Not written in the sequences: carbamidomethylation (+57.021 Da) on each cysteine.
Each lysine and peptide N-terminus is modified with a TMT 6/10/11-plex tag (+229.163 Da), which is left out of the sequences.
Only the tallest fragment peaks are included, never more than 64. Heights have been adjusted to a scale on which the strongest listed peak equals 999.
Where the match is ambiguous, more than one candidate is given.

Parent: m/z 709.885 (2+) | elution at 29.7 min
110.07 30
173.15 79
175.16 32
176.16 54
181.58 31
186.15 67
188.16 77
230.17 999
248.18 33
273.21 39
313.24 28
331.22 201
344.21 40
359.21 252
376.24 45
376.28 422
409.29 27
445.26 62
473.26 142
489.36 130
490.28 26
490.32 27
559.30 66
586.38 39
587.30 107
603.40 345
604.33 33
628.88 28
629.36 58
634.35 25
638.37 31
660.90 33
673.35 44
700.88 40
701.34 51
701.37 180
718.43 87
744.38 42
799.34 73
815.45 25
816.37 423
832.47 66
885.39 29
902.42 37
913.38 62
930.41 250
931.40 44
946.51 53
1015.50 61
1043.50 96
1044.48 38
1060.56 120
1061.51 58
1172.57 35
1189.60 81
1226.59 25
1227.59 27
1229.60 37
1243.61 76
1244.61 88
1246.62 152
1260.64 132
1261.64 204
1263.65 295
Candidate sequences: {"ENNNDNLK": 0.99}
PTMs: only the fixed ones; Molecular formula: C53[13C]8H101N15[15N]2O21; Bonds covered: 7 of 7; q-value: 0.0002; Species: Plasmodium falciparum
Explained peaks:
ion	m/z
y1	376.28
y2	489.36
y3	603.40
y4	718.43
y5	832.47
y6	946.51
y7	1060.56
b1	359.21
b2	473.26
b3	587.30
b4	701.34
b5	816.37
b6	930.41
b7	1043.50
y3-NH3	586.38
y5-NH3	815.45
b5-NH3	799.34
b6-NH3	913.38
a1	331.22
a2	445.26
a3	559.30
a4	673.35
a6	902.42
a7	1015.50
precursor-H2O²⁺	700.88
precursor-NH3²⁺	701.37
cleaved tag	230.17

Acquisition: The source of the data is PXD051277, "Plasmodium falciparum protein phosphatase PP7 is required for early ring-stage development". Sample species: Plasmodium falciparum 3D7. Sample conditions: strain: 3D7 DiCre PP7-HA:loxP; material: schizonts (saponin-lysed parasite pellet); medium: RPMI 1640 with Albumax II in human erythrocytes; extract: SMOAC phosphopeptide enrichment, basic reversed-phase fractionation; tmt channels: vehicle (DMSO) vs rapamycin-induced PP7 disruption, 5 each; fraction: fraction 4. Digestion protease: trypsin. Precursors were fragmented using HCD; instrument: Orbitrap Eclipse.